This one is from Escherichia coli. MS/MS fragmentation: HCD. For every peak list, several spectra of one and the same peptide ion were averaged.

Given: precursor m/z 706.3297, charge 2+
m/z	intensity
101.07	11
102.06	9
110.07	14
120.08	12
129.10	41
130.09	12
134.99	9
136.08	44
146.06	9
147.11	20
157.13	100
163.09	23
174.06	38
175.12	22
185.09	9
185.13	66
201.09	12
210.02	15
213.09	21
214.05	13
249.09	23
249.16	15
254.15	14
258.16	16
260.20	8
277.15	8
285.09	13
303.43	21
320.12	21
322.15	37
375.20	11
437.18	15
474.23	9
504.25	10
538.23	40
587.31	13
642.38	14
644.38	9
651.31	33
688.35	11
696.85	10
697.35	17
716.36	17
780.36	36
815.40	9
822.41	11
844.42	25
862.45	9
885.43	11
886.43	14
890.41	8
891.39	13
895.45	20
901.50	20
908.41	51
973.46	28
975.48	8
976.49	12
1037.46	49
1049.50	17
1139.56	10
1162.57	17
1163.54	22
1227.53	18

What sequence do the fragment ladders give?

Neutral mass 1410.645 Da (precursor m/z 706.3297, 2+).

From the C-terminus, the y series, with water plus one proton (19.018) as its origin:
y1 175.12: +156.10 = R
y2 322.15: +147.03 = M(+15.99)
y3 437.18: +115.03 = D
y4 538.23: +101.05 = T
y5 651.31: +113.08 = L/I
y6 780.36: +129.05 = E
y7 908.41: +128.05 = Q
y8 1037.46: +129.05 = E
y9 1227.53: +190.07 = W(+3.99)
Interval from the last y ion to the full peptide (MH+): 184.12 = a gap that fits A + L/I (order open)

The b ladder begins at 1.007 (a proton) and is read from the N-terminus:
b2 185.13: +184.12 = a gap that fits A + L/I (order open)
b3 375.20: +190.07 = W(+3.99)
b4 504.25: +129.05 = E
b ion 975.48: +471.23 = a gap, left open
From the end of the b ladder to the whole peptide (MH+, less water): 418.16 = a gap, left open

Together the steps give <184.12>W(+3.99)EQELTDM(+15.99)R, with each open stretch written as its mass. I and L are not distinguished.

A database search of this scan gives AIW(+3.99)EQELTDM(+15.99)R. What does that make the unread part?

184.12 = AI (calculated 184.121)
The whole peptide comes to 1410.645 Da, against 1410.645 measured.

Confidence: almost certain, 99%
Peak identities:
Q immonium	101.07
E immonium	102.06
a2	157.13
y1	175.12
b2	185.13
y2-CH4SO	258.16
int. W(+3.99)E	320.12
y2	322.15
b3	375.20
y3	437.18
y4-CH4SO	474.23
b4	504.25
y4	538.23
y5-CH4SO	587.31
y5	651.31
y6-CH4SO	716.36
y6	780.36
y7-CH4SO	844.42
y7-NH3	891.39
y7	908.41
y8-CH4SO	973.46
b8	975.48
y8	1037.46
y9-CH4SO	1163.54
y9	1227.53